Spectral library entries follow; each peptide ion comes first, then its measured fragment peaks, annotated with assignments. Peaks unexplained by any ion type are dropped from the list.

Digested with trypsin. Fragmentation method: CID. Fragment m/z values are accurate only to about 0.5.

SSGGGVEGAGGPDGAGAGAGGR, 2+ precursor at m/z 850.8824
328.1 | 9 <b5-H2O>; 417.3 | 17 <y5 or a6>; 500.2 | 7 <y13++>;
545.2 | 31 <y7>; 574.2 | 10 <b7>; 613.2 | 7 <b8-H2O>;
673.3 | 63 <y9>; 702.3 | 10 <b9>; 741.2 | 16 <b10-H2O>;
759.3 | 14 <b10>; 760.4 | 7 <b10 isotope>; 763.8 | 21 <y20++>;
807.3 | 8 <y21++>; 816.3 | 9 <b11>; 841.8 | 32 <precursor-H2O++>;
885.4 | 44 <y11>; 886.5 | 11 <y11 isotope>; 942.5 | 53 <y12>;
943.6 | 11 <y12 isotope>; 999.4 | 100 <y13>; 1000.6 | 50 <y13 isotope>;
1010.3 | 9 <b13-H2O>; 1028.4 | 27 <b13>; 1070.5 | 27 <y14>;
1127.5 | 64 <y15>; 1128.6 | 49 <y15 isotope>; 1156.4 | 27 <b15>;
1256.5 | 54 <y16>; 1257.6 | 21 <y16 isotope>; 1266.5 | 6 <b17-H2O>;
1284.6 | 18 <b17>
Probability correct: 0.99

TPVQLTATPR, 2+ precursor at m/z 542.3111
272.0 | 5 <y2>; 298.1 | 11 <b3>; 373.1 | 6 <y3>;
426.2 | 13 <b4>; 444.2 | 12 <y4>; 491.8 | 17 <y9++>;
533.4 | 100 <precursor-H2O++>; 658.4 | 40 <y6>; 659.4 | 12 <y6 isotope>;
786.4 | 21 <y7>; 787.5 | 7 <y7 isotope>; 885.4 | 9 <y8>
Probability correct: 0.99

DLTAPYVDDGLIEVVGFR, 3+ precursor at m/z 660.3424
229.1 | 5 <b2>; 322.1 | 9 <y2>; 379.1 | 30 <y3>;
380.1 | 6 <y3 isotope>; 410.4 | 9 <y7++>; 478.3 | 14 <y4>;
498.2 | 83 <b5>; 499.2 | 22 <b5 isotope>; 577.5 | 100 <y5>;
578.4 | 15 <y5 isotope>; 637.3 | 51 <b12++>; 702.1 | 12 <b13++>;
706.4 | 11 <y6>; 742.5 | 9 <b14-H2O++ or b7-H2O>; 751.4 | 26 <b14++>;
790.1 | 35 <y14++>; 791.9 | 23 <b15-H2O++>; 801.0 | 39 <b15++>;
819.5 | 11 <y7>; 820.6 | 22 <b16-H2O++>; 825.6 | 29 <y15++>;
829.5 | 20 <b16++>; 876.3 | 50 <y16++>; 1047.5 | 5 <b10>;
1160.6 | 6 <b11>
Probability correct: 0.99

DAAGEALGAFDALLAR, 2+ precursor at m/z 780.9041
246.0 | 8 <y2>; 359.2 | 15 <y3>; 472.3 | 7 <y4>;
543.4 | 7 <y5>; 610.3 | 13 <b7-H2O>; 628.3 | 39 <b7>;
629.2 | 9 <b7 isotope>; 658.3 | 18 <y6>; 685.3 | 17 <b8>;
756.4 | 21 <b9>; 771.5 | 41 <precursor-H2O++>; 805.5 | 38 <y7>;
806.5 | 10 <y7 isotope>; 885.5 | 8 <b10-H2O>; 903.5 | 17 <b10>;
904.5 | 8 <b10 isotope>; 933.5 | 100 <y9>; 934.5 | 33 <y9 isotope>;
1000.4 | 22 <b11-H2O>; 1018.4 | 8 <b11>; 1046.6 | 30 <y10>;
1047.8 | 13 <y10 isotope>; 1089.4 | 8 <b12>; 1117.6 | 29 <y11>;
1202.5 | 20 <b13>; 1203.5 | 8 <b13 isotope>; 1315.6 | 10 <b14>
Probability correct: 0.99